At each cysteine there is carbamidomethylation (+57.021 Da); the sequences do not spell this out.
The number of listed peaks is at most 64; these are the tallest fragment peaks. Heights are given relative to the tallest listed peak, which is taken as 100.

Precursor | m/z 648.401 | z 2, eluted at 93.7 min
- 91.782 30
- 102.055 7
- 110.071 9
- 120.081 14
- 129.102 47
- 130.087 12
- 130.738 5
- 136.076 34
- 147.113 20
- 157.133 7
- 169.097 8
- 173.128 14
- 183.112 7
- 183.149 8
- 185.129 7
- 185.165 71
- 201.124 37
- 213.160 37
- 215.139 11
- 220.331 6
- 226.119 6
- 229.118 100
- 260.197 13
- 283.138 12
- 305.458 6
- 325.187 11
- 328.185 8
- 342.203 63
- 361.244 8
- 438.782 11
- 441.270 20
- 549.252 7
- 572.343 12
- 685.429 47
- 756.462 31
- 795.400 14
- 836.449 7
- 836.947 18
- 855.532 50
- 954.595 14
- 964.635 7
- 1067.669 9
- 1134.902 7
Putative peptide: VELVVAPAGVTLK
Confidence: very strong
Alternative assignments: none found
Modifications: none
Explained intensity: 70%
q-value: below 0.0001
Protein: Inosine-5'-monophosphate dehydrogenase 1 (Impdh1, P50096)
Organism: Mus musculus
Observed mass: 1294.787 Da
Order taken from the database: V1-E2, P7-V10
Interpreted peaks: 147.113 = y1 | 260.197 = y2 | 361.244 = y3 | 685.429 = y7 | 756.462 = y8 | 855.532 = y9 | 954.595 = y10 | 229.118 = b2 | 342.203 = b3 | 441.270 = b4 | 129.102 = y1-H2O | 130.087 = y1-NH3 | 201.124 = a2 | 169.097 = internal-AP | 185.165 = internal-LV-CO | 213.160 = internal-LV | 215.139 = internal-TL | 226.119 = internal-PAG | 325.187 = internal-PAGV | 102.055 = imm. E

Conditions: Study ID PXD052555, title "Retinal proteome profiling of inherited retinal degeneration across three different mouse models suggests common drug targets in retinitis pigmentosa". The sample is from Mus musculus. Proteins were cut into peptides with trypsin. How were the spectra acquired? On Q Exactive, using HCD.